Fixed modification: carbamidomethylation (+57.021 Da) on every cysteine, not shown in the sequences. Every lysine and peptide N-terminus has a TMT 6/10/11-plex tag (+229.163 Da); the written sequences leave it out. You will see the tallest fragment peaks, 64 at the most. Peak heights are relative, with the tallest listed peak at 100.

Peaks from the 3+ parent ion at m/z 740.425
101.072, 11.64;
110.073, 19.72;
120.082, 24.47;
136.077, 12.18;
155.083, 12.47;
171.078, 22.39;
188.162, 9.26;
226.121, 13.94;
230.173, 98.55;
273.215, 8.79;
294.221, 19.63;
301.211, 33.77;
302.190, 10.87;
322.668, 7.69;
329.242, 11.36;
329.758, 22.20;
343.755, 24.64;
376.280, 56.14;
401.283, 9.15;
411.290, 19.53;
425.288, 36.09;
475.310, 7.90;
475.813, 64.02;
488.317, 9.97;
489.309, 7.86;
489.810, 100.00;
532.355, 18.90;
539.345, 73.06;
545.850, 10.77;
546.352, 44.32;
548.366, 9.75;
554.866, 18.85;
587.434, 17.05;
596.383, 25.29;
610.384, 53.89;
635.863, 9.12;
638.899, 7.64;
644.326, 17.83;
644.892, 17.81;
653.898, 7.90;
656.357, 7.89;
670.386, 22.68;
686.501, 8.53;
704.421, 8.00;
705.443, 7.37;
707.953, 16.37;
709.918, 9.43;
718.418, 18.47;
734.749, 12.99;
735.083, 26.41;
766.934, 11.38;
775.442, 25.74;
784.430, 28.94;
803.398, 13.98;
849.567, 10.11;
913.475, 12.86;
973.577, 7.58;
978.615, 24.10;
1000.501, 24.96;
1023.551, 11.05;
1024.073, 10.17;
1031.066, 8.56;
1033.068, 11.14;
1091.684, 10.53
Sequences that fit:
- KVYELQSENMYK	99%
Calculated mass: 2218.2276 Da | Intensity explained: 59% | Bonds covered: 11 of 11 | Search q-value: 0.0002 | Protein match: Nebulin (Neb, A0A571BF58) | Location: 2397-2408 | Observed mass: 2218.253 Da | Residues the ladder does not order: none
Peaks accounted for: y1 376.280, y2 539.345, y3 670.386, y4 784.430, y5 913.475, y6 1000.501, b1 587.434, b1^2 294.221, b2 686.501, b2^2 343.755, b3 849.567, b3^2 425.288, b4 978.615, b4^2 489.810, b5^2 546.352, b6^2 610.384, b7^2 653.898, b8^2 718.418, b9^2 775.442, b7-18^2 644.892, b9-17^2 766.934, parent-17^3 734.749, immonium Q 101.072, immonium Y 136.077, whole tag 230.173, parent-17^3 M+1 735.083

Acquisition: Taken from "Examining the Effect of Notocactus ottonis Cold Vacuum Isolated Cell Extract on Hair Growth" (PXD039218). Sample details: organism: Mus musculus; material: skin; treatment: vehicle (propylene glycol, ethanol, water); time: 1 week; fraction: 4. The sample was digested using trypsin. The instrument in this experiment was Q Exactive; ions were fragmented by HCD.